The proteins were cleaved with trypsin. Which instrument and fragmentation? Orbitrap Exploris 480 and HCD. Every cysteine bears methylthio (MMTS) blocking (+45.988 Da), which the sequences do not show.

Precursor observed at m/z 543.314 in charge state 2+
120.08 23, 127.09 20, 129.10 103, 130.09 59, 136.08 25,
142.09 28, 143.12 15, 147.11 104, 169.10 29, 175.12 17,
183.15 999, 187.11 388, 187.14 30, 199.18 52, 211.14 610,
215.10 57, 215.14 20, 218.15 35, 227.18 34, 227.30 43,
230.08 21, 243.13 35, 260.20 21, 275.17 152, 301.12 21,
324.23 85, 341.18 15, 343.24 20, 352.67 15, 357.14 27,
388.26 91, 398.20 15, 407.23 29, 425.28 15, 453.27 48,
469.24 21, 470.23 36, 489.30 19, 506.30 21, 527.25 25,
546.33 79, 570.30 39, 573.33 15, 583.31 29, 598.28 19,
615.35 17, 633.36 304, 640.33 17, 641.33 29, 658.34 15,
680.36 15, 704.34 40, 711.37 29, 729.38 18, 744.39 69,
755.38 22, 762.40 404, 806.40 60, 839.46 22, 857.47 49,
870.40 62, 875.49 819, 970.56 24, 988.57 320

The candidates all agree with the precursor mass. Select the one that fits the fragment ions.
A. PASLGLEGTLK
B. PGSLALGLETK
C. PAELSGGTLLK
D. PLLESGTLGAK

Final answer: D, PLLESGTLGAK.

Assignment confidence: very strong
Peak identities: y1 147.11, y2 218.15, y3 275.17, y4 388.26, y5 489.30, y6 546.33, y7 633.36, y8 762.40, y9 875.49, y10 988.57, b2 211.14, b3 324.23, b4 453.27, y1-H2O 129.10, y1-NH3 130.09, y7-H2O 615.35, y8-H2O 744.39, y9-H2O 857.47, y10-H2O 970.56, b7-H2O 680.36, a2 183.15, a4 425.28, int. TL-CO 187.14, int. LL-CO 199.18, int. TL 215.14, int. LL 227.18, int. LE 243.13